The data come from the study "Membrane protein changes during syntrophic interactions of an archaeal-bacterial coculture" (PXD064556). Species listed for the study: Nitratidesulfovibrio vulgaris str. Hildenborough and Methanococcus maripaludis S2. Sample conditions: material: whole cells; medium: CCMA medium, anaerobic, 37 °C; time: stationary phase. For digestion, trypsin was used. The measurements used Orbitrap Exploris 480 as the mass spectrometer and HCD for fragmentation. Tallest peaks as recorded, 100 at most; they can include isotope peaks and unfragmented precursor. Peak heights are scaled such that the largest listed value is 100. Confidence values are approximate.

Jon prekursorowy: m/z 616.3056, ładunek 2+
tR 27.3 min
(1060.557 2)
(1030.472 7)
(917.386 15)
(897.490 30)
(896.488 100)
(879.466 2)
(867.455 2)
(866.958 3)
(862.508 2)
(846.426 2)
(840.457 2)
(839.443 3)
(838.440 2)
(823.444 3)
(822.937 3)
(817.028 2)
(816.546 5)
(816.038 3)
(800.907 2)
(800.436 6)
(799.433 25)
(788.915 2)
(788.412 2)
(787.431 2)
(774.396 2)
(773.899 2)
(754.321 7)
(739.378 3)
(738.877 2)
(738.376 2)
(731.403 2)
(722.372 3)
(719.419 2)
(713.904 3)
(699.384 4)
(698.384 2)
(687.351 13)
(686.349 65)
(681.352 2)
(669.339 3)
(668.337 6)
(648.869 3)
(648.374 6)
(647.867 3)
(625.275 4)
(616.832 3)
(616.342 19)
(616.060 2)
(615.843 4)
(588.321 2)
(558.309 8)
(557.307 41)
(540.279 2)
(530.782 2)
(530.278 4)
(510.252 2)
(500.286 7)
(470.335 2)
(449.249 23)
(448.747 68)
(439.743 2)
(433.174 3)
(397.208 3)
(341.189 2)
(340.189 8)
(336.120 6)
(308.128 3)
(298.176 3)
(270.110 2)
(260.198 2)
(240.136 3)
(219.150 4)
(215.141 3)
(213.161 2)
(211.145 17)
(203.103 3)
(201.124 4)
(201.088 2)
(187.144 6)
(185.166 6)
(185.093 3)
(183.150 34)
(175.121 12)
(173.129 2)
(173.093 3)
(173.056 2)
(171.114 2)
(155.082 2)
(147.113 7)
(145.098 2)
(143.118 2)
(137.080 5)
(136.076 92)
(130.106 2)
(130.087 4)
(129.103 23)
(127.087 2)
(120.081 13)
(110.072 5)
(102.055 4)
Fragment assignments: y1+ = 175.12, y4+ = 500.29, y5+ = 557.31, y6+ = 686.35, y7+ = 799.43, y8+ = 896.49, y8++ = 448.75, y9++ = 530.28, b2+ = 173.06, b3+ = 336.12, b4+ = 433.17, y5-NH3+ = 540.28, y6-H2O+ = 668.34, y8-NH3+ = 879.47, y8-H2O++ = 439.74, a3+ = 308.13, internal GP-CO = 127.09, internal GP = 155.08, internal PI-CO = 183.15, internal PI = 211.15, internal PIE = 340.19, internal PIEG = 397.21, E immonium = 102.06, Y immonium = 136.08, Y immonium isotope = 137.08, internal PIE isotope = 341.19, y8++ isotope = 449.25, y9++ isotope = 530.78, y5+ isotope = 558.31, y6-H2O+ isotope = 669.34, y6+ isotope = 687.35, y7+ isotope = 800.44, y8+ isotope = 897.49
Suggested sequence: DGYPIEGPLDR (prob. 99%)
Mods: none
Calculated mass: 1230.5881 Da
Matched intensity: 70%
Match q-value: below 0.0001
Species: Nitratidesulfovibrio vulgaris
Residues the ladder does not order: D1-G2, P8-D10